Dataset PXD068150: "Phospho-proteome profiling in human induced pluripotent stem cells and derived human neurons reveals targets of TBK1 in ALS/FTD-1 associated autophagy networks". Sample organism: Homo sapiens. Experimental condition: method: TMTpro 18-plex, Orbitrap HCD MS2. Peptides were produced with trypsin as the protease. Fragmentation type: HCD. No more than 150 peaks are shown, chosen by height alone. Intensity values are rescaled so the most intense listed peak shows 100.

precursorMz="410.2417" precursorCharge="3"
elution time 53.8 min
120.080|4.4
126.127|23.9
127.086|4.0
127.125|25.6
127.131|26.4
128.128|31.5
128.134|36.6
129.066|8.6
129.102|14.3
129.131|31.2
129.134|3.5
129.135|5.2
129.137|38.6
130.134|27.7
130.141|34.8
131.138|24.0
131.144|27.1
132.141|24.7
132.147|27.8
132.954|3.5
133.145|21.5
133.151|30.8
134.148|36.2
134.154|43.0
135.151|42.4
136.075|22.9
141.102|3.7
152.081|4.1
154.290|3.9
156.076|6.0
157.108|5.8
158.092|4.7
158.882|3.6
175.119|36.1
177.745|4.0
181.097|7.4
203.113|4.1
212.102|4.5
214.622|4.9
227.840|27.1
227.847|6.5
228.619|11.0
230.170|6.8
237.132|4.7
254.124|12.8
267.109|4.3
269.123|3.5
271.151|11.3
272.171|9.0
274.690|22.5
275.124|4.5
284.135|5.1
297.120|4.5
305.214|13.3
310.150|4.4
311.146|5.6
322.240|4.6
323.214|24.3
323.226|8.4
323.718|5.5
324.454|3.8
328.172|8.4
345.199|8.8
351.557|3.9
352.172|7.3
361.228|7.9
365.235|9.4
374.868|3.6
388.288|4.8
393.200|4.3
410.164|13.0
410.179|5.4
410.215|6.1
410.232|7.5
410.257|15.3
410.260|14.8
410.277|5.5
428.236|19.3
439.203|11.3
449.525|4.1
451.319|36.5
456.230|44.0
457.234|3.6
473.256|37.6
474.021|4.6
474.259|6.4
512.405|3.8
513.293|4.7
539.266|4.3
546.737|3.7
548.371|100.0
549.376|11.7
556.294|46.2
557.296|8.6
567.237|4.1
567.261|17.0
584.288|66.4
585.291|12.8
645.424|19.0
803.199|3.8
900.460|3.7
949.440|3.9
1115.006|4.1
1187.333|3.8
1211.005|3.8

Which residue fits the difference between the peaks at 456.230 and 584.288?
The spacing of 128.058 matches glutamine (Q), whose residue mass is 128.059.

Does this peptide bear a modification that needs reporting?
Yes, the peptide carries a TMTpro tag on K8.

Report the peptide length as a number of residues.
The peptide has 8 residues.

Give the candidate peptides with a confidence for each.
NRGQQPPK(tmtpro) (confident)

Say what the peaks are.
y(2)+ 548.371, b(5)+ 584.288, a(5)+ 556.294, b(4)+ 456.230, reporter 134.154, reporter 135.151, reporter 129.137, reporter 128.134, y(1)+ 451.319, reporter 134.148, reporter 130.141, reporter 128.128, reporter 129.131, reporter 133.151, reporter 132.147, reporter 130.134, reporter 131.144, reporter 127.131, reporter 127.125, reporter 132.141, y(3)++ 323.214, reporter 131.138, reporter 126.127, y(2)++ 274.690, reporter 133.145, a(4)+ 428.236, y(3)+ 645.424, b(5)-NH3+ 567.261, cleaved tag 305.214, b(2)-NH3+ 254.124, b(5)+ isotope 585.291, y(2)+ isotope 549.376, b(4)-NH3+ 439.203, b(2)+ 271.151, b(4)++ 228.619, a(5)+ isotope 557.296, b(3)+ 328.172, b(3)-NH3++ 156.076, b(3)-NH3+ 311.146, y(3)++ isotope 323.718, reporter 129.135, b(5)-NH3++ 284.135, b(4)+ isotope 457.234, reporter 129.134

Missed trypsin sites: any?
Uncut after R2; total 1.

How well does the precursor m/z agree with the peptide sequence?
The m/z calculates to 410.2409, so the error is +2.0 ppm.

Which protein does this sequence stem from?
TRAF-type zinc finger domain-containing protein 1 (TRAFD1, O14545), residues 224 to 231.